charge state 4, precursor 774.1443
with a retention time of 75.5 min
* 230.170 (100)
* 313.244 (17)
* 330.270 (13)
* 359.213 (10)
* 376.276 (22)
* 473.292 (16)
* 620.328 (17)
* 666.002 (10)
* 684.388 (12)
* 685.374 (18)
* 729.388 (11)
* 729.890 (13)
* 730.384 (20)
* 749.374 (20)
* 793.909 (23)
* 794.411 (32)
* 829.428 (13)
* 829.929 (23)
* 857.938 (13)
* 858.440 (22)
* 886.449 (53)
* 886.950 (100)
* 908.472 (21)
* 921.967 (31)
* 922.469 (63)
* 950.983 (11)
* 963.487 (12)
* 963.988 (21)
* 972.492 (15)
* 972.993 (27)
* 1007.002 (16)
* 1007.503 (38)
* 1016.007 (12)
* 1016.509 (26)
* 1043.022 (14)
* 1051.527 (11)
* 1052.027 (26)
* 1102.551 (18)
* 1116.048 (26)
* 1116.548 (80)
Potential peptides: none found
Neutral mass: 3092.548 Da

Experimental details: Organism(s): Mus musculus. Experimental condition: strain: C57BL/6J; material: quadriceps muscle; extract: TiO2 phosphopeptide enrichment (acetyl-lysine flow-through); sex: male; mixed groups: young, aged, aged + Corylin, pooled reference. enzyme=trypsin. These spectra were measured on Orbitrap Fusion Lumos.